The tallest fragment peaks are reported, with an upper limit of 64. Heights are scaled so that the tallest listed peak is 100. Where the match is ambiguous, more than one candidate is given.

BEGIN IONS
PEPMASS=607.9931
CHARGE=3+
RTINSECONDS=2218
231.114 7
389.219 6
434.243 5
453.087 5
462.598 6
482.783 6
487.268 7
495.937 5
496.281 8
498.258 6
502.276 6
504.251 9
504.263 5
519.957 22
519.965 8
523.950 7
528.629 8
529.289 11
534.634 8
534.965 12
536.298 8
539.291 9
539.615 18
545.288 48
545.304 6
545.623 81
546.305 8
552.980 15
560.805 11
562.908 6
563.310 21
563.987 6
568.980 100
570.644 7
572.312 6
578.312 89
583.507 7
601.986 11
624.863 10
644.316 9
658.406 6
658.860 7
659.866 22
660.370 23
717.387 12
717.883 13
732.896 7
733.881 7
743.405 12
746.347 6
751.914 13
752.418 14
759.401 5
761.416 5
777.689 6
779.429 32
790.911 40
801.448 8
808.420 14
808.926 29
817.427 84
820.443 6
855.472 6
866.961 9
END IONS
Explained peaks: 389.219 [b3]; 487.268 [b8-NH3^2+]; 504.251 [y5]; 601.986 [precursor-H2O^3+]; 658.406 [b5]; 659.866 [b11^2+]; 660.370 [b11^2+ isotope]; 717.387 [y13^2+]; 717.883 [y13^2+ isotope]; 743.405 [b13-NH3^2+]; 751.914 [b13^2+]; 752.418 [b13^2+ isotope]; 790.911 [y14^2+]; 808.420 [b14-H2O^2+]; 808.926 [b14-NH3^2+]; 817.427 [b14^2+]; 866.961 [b15^2+]
Suggested sequence: [+42.0106]-AKFIRNFAEKAPSMVA (0.90)
PTMs: acetylation on the N-terminus; Formula: C83H132N22O22S; Cleavages seen: 7 of 15; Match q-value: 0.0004; Protein: ATP synthase F(0) complex subunit g, mitochondrial (Atp5mg, Q9CPQ8); Residues: 2-17; Order taken from the database: A1-K2, I4-R5, N6-A11, P12-S13

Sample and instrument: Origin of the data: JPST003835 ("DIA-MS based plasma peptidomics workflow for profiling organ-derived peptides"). The sample was prepared from Mus musculus. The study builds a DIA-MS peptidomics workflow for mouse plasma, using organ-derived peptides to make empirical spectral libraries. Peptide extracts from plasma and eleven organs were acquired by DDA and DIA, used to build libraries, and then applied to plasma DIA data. Conditions of this sample: material: kidney; extract: endogenous peptide extract. No digest: the peptides were measured without adding a protease. Tandem mass spectra were obtained on timsTOF HT.